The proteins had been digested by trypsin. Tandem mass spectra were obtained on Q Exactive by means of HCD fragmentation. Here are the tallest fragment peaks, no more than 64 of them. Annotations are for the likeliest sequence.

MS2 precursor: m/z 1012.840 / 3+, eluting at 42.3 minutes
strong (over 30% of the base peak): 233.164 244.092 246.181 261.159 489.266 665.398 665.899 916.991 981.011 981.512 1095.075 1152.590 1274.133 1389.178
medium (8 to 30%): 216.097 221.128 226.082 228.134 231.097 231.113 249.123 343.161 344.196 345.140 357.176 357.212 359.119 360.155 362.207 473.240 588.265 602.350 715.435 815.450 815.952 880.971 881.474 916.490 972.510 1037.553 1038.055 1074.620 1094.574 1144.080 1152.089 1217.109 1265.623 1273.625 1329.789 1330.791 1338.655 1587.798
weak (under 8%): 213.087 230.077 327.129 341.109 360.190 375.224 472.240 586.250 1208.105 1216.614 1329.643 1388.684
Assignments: 246.181 (y2); 375.224 (y3); 489.266 (y4); 602.350 (y5); 715.435 (y6); 1074.620 (y9); 1329.789 (y11); 665.398 (y11^2); 815.450 (y14^2); 880.971 (y15^2); 916.490 (y16^2); 981.011 (y17^2); 1037.553 (y18^2); 1094.574 (y19^2); 1152.089 (y20^2); 1216.614 (y21^2); 1273.625 (y22^2); 1388.684 (y24^2); 261.159 (b2); 362.207 (b3); 357.212 (y3-H2O); 472.240 (y4-NH3); 1208.105 (y21-NH3^2); 1329.643 (y23-NH3^2); 344.196 (b3-H2O); 473.240 (b4-H2O); 588.265 (b5-NH3); 1265.623 (b22-H2O^2); 233.164 (a2); 213.087 (int. TE-H2O); 216.097 (int. EN-CO); 221.128 (int. FT-CO); 226.082 (int. EN-H2O); 228.134 (int. NL); 230.077 (int. DN); 231.097 (int. TE); 231.113 (int. FT-H2O); 244.092 (int. EN); 249.123 (int. FT); 327.129 (int. TEN-H2O); 341.109 (int. NED-H2O); 343.161 (int. DNL); 345.140 (int. TEN); 357.176 (int. NLE); 359.119 (int. NED); 360.190 (int. PYV); 665.899 (y11^2 13C); 815.952 (y14^2 13C); 881.474 (y15^2 13C); 916.991 (y16^2 13C); 981.512 (y17^2 13C); 1038.055 (y18^2 13C); 1095.075 (y19^2 13C); 1330.791 (y11 13C)
First choice: IFTENEDNLEAMNADVRPYVLINEVK
Certainty: very strong
PTMs: none; Chemical formula: C133H210N34O45S; Monoisotopic mass: 3035.4910 Da; Intensity explained: 85%; Neutral mass: 3035.498 Da; Residues whose order the peaks leave open: I1-F2, N13-D15, V16-R17, P18-V20, V25-K26